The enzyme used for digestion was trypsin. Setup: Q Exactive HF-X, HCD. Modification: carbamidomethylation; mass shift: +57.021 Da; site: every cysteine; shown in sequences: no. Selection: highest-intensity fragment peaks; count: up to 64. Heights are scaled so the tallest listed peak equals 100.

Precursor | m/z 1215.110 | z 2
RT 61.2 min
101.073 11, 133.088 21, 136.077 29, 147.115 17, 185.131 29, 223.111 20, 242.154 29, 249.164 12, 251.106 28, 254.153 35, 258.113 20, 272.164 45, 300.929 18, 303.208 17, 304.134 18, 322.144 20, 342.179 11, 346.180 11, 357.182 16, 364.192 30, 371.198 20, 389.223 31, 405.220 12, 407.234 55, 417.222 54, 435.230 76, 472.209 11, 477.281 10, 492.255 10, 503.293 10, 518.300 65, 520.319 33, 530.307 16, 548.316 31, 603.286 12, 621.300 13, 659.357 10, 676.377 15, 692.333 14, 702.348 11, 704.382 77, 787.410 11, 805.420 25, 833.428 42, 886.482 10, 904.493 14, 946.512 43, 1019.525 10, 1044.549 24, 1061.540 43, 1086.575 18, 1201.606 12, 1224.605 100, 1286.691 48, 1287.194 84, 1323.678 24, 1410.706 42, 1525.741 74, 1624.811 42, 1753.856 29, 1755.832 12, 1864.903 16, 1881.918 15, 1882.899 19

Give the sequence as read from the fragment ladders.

Neutral mass 2428.205 Da (precursor m/z 1215.110, 2+).

y ladder from the C-terminus, baseline water + proton = 19.018:
y1 147.115: +128.097 = K
y(n) 303.208: +156.093 = a mass that would fit R, or G + V
y(n) 518.300: +215.092 = a mass that would fit N + T, or Q + S
y(n) 704.382: +186.082 = W
y(n) 833.428: +129.046 = E
y(n) 946.512: +113.084 = L/I
y(n) 1061.540: +115.028 = D
y(n) 1224.605: +163.065 = Y
y(n) 1323.678: +99.073 = V
y(n) 1410.706: +87.028 = S
y(n) 1525.741: +115.035 = D
y(n) 1624.811: +99.070 = V
y(n) 1753.856: +129.045 = E
y(n) 1881.918: +128.062 = Q
The whole peptide (MH+) lies 547.29 above the last y ion, matching an unread stretch

b ladder, read from the N-terminal end, beginning with a proton (1.007):
b2 185.131: +184.124 = a mass that would fit A + L/I
b3 272.164: +87.033 = S
b4 435.230: +163.066 = Y
b5 548.316: +113.086 = L/I
b6 676.377: +128.061 = Q
b7 805.420: +129.043 = E
b8 904.493: +99.073 = V
b9 1019.525: +115.032 = D

So far the sequence reads <184.124>SYLQEVDSVYDLEW<215.092><156.093>K, with masses in place of the unread parts. I and L are not distinguished.

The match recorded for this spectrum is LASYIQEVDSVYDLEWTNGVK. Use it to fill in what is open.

The gap of 184.124 is LA, calculated 184.121.
The gap of 215.092 is TN, calculated 215.091.
The gap of 156.093 is GV, calculated 156.090.
Total: 2428.180 Da calculated, 2428.205 Da from the precursor.

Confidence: 99%
Fragment ions:
- 1224.605: y10+
- 704.382: y6+
- 435.230: b4+
- 1525.741: y13+
- 518.300: y5+
- 407.234: a4+
- 417.222: b4-H2O+
- 272.164: b3+
- 1061.540: y9+
- 946.512: y8+
- 1410.706: y12+
- 1624.811: y14+
- 833.428: y7+
- 254.153: b3-H2O+
- 520.319: a5+
- 548.316: b5+
- 364.192: SYI internal
- 136.077: imm Y
- 242.154: IQ internal
- 1753.856: y15+
- 185.131: b2+
- 251.106: SY internal
- 805.420: b7+
- 1323.678: y11+
- 371.198: IQE internal
- 223.111: SY-CO internal
- 258.113: QE internal
- 322.144: ASY internal
- 304.134: ASY-H2O internal
- 303.208: y3+
- 147.115: y1+
- 357.182: QEV internal
- 530.307: b5-H2O+
- 1864.903: y16-NH3+
- 676.377: b6+
- 1881.918: y16+
- 904.493: b8+
- 405.220: YIQ internal
- 346.180: SYI-H2O internal
- 472.209: QEVD internal
- 787.410: b7-H2O+
- 101.073: imm Q
- 1019.525: b9+
- 886.482: b8-H2O+
- 492.255: SYIQ internal